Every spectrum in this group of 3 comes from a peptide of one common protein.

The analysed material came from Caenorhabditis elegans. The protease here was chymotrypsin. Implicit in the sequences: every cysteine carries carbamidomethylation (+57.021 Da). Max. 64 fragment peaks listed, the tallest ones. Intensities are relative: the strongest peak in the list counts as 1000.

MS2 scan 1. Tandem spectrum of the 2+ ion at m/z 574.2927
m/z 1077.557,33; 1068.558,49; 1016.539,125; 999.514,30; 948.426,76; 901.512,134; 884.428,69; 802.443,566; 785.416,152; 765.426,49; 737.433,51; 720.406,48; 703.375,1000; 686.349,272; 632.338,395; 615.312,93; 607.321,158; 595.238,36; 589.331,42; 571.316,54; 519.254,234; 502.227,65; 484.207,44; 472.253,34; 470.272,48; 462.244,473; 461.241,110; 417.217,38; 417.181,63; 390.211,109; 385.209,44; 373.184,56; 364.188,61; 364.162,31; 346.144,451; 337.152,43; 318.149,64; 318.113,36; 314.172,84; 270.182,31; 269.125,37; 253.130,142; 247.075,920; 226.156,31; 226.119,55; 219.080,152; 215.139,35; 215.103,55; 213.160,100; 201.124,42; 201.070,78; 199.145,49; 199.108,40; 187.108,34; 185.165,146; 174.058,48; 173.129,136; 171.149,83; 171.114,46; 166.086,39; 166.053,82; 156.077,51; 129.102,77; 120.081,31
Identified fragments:
y3: 390.211
y4: 519.254
y5: 632.338
y6: 703.375
y7: 802.443
y8: 901.512
y9: 1016.539
b2: 247.075
b3: 346.144
y3-NH3: 373.184
y4-NH3: 502.227
y5-NH3: 615.312
y6-NH3: 686.349
y7-NH3: 785.416
y9-NH3: 999.514
a2: 219.080
a3: 318.149
int. VA: 171.114
int. VV-CO: 171.149
int. DV-CO: 187.108
int. VV: 199.145
int. DV: 215.103
int. VVA: 270.182
int. DVV: 314.172
int. DVVA: 385.209
int. AIER: 470.272
Plausible peptides:
1) MDVVAIERTN [confident, 99%]

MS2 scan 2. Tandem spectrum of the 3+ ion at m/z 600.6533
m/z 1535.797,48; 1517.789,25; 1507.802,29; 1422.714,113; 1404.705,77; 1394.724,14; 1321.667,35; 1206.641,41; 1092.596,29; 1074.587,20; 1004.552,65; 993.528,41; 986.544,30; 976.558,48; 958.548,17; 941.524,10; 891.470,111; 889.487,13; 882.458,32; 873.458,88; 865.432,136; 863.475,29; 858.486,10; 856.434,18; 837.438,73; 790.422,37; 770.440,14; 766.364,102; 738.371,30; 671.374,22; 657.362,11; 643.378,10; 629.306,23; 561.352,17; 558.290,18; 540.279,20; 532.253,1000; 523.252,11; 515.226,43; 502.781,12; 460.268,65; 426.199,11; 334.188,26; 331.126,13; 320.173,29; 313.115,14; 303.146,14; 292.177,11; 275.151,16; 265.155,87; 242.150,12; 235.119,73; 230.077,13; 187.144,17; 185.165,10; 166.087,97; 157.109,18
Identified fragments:
y1: 166.087
y2: 265.155
b2: 320.173
b4: 532.253
b5: 629.306
b6: 766.364
b7: 865.432
b8: 993.528
b9: 1092.596
b10: 1206.641
b11: 1321.667
b12: 1422.714
b13: 1535.797
b2-NH3: 303.146
b4-NH3: 515.226
b9-H2O: 1074.587
b12-H2O: 1404.705
b13-H2O: 1517.789
a2: 292.177
a6: 738.371
a7: 837.438
a12: 1394.724
a13: 1507.802
int. ND: 230.077
int. PH: 235.119
int. NDT-H2O: 313.115
int. NDT: 331.126
int. PHV: 334.188
int. PHVKV: 561.352
Plausible peptides:
1) RYPDPHVKVNDTIVF [confident, 99%]

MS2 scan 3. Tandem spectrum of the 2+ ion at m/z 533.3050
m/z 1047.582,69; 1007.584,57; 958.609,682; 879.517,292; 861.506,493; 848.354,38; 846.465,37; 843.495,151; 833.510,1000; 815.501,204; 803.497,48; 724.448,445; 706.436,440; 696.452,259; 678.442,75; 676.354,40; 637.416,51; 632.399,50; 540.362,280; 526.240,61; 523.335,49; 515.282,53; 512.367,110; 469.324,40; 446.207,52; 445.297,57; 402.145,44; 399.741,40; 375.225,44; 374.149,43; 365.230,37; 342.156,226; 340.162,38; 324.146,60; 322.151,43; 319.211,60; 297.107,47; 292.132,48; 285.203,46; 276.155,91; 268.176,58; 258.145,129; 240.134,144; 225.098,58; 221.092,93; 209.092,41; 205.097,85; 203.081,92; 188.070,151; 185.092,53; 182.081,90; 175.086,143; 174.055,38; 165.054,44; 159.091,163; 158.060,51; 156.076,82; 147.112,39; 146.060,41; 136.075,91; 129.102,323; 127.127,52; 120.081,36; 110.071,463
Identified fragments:
y1: 205.097
y2: 342.156
y4: 526.240
b2: 285.203
b4: 469.324
b5: 540.362
b6: 637.416
b6++: 319.211
b7: 724.448
b8: 861.506
y2-H2O: 324.146
b2-NH3: 268.176
b5-NH3: 523.335
b7-H2O: 706.436
b8-H2O: 843.495
a5: 512.367
a7: 696.452
a8: 833.510
int. AAP: 240.134
int. PSH: 322.151
H immonium: 110.071
W immonium: 159.091
Plausible peptides:
1) KRLAAPSHW [probable, 90%]

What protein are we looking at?
Small ribosomal subunit protein eS4 (rps-4, Q9N3X2).

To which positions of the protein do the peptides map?
KRLAAPSHW (9-17), MDVVAIERTN (86-95), RYPDPHVKVNDTIVF (147-161).

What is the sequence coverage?
34/259 residues (13%).